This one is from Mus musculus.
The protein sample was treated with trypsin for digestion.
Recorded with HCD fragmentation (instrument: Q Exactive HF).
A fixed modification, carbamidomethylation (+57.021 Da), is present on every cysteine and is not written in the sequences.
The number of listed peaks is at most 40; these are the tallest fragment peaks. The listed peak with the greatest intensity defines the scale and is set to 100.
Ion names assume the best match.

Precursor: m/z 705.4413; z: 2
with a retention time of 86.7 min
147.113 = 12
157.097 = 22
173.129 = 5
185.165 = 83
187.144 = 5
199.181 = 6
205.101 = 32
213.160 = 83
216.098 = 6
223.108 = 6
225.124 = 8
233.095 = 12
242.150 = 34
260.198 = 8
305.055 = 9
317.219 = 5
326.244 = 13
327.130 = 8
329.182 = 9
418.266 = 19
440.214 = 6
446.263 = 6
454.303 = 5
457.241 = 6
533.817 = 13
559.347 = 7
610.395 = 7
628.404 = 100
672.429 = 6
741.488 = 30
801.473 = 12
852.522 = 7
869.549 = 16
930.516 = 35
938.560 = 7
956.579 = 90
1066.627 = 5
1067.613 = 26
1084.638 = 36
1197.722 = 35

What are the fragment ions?
628.40: y6; 956.58: y9; 213.16: b2; 185.17: a2; 1084.64: y10; 1197.72: y11; 242.15: int IQ; 741.49: y7; 1067.61: y10-NH3; 418.27: y4; 869.55: y8; 533.82: y10-H2O^2+; 326.24: b3; 147.11: y1; 329.18: int IQS; 260.20: y2; 852.52: y8-NH3; 610.40: y6-H2O; 938.56: y9-H2O; 457.24: int IQSQ; 216.10: int QS; 1066.63: y10-H2O; 454.30: b4

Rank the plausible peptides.
1. VIIQSQLPIGTLK: near certain

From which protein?
Macrophage colony-stimulating factor 1 receptor (Csf1r, P09581), residues 464 to 476.